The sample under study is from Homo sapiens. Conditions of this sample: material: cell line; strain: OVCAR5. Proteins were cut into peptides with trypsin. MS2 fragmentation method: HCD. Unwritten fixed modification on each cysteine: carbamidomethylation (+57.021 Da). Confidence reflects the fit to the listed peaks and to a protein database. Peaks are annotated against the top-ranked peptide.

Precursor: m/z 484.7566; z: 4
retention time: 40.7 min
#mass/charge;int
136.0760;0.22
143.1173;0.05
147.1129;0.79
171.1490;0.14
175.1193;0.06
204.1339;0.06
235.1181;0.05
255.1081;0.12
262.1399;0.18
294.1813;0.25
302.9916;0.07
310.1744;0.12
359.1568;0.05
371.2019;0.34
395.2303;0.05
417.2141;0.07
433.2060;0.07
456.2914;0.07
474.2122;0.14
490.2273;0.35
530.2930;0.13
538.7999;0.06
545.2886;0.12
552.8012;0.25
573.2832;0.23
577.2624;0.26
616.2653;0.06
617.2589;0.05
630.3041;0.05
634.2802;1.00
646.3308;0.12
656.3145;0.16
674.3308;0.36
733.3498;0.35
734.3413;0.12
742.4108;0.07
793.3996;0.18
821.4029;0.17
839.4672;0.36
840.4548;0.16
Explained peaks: 147.1129 is y1, 262.1399 is y2, 433.2060 is y4, 490.2273 is y5, 577.2624 is y6, 634.2802 is y7, 733.3498 is y8, 371.2019 is b3, 552.8012 is b9^2, 359.1568 is y3-NH3, 616.2653 is y7-H2O, 617.2589 is y7-NH3, 255.1081 is b2-NH3, 235.1181 is internal-PH
ID: DRVETLRPHVVGSGGNDK
Reliability: confident
Mods: none
Theoretical neutral mass: 1934.9922 Da
Precursor mass error: +2.6 ppm
Source protein: Serine/threonine-protein kinase MARK2 (MARK2, Q7KZI7)
Location: 663-680
Observed mass: 1934.997 Da